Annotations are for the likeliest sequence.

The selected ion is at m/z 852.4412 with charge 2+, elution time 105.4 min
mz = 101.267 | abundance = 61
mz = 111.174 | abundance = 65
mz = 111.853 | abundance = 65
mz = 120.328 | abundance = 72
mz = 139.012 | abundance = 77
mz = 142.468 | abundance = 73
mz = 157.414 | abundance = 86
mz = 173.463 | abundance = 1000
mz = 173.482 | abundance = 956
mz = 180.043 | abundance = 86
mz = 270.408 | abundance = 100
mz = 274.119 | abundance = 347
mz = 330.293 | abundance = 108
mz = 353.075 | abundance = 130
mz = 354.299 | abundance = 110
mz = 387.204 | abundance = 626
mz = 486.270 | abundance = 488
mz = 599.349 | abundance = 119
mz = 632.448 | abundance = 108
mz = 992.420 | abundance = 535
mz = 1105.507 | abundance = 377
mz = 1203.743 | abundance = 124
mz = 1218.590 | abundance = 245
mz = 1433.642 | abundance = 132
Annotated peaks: y9 (992.420), y10 (1105.507), y11 (1218.590), b2 (274.119), b3 (387.204), b4 (486.270), b5 (599.349)
ID: [+43.0058]-MVLVIIGEETASQDR (tentative)
Precursor neutral mass: 1702.868 Da

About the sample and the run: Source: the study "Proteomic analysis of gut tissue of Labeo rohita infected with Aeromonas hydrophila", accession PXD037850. In terms of species, the sample is from Labeo rohita. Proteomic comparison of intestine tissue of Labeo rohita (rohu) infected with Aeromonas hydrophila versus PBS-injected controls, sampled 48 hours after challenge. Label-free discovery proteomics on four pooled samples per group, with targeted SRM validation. The sample: material: intestine tissue; treatment: vehicle (PBS injection); time: 48 hours post infection. Proteolysis was carried out with trypsin. Spectra were acquired by HCD fragmentation; the instrument was Orbitrap Fusion.